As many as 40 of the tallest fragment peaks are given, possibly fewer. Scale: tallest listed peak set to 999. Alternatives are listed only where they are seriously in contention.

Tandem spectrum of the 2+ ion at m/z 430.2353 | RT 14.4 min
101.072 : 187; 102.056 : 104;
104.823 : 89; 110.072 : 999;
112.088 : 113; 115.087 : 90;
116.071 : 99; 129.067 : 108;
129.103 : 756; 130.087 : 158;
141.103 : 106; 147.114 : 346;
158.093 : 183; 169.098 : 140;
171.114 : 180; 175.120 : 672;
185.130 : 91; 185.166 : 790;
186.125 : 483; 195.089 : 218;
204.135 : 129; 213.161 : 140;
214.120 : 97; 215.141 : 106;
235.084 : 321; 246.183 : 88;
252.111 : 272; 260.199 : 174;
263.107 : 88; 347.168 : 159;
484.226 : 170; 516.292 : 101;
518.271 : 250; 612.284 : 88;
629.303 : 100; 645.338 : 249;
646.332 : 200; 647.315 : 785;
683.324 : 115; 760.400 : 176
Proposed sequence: VIENTQR - probable
Mods: none
Molecular formula: C35H62N12O13
Theoretical neutral mass: 858.4559 Da
Precursor error: +0.1 ppm
Matched intensity: 36%
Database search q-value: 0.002
Neutral mass: 858.456 Da
Order not shown by the fragments: N4-Q6
Interpreted peaks:
101.072 : 187 imm. Q; 102.056 : 104 imm. E;
104.823 : 89 ?; 110.072 : 999 ?;
112.088 : 113 imm. R-NH3; 115.087 : 90 ?;
116.071 : 99 ?; 129.067 : 108 ?;
129.103 : 756 ?; 130.087 : 158 ?;
141.103 : 106 ?; 147.114 : 346 ?;
158.093 : 183 y1-NH3; 169.098 : 140 ?;
171.114 : 180 ?; 175.120 : 672 y1;
185.130 : 91 ?; 185.166 : 790 a2;
186.125 : 483 ?; 195.089 : 218 ?;
204.135 : 129 ?; 213.161 : 140 b2;
214.120 : 97 ?; 215.141 : 106 ?;
235.084 : 321 ?; 246.183 : 88 ?;
252.111 : 272 ?; 260.199 : 174 ?;
263.107 : 88 ?; 347.168 : 159 ?;
484.226 : 170 ?; 516.292 : 101 ?;
518.271 : 250 y4; 612.284 : 88 ?;
629.303 : 100 y5-H2O; 645.338 : 249 ?;
646.332 : 200 ?; 647.315 : 785 y5;
683.324 : 115 ?; 760.400 : 176 y6

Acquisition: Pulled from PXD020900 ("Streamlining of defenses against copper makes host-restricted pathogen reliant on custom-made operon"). Sample source (organism): Bordetella bronchiseptica. French press lysis; ultracentrifugation into soluble and insoluble fractions; short SDS-PAGE stacking, one gel slice per sample, in-gel trypsin digestion; nanoLC C18 500 mm, 170 min gradient; Q Exactive HCD top-15 DDA. The sample: material: cells; medium: Stainer-Scholte medium. Cleaved with trypsin. Data were collected on Q Exactive.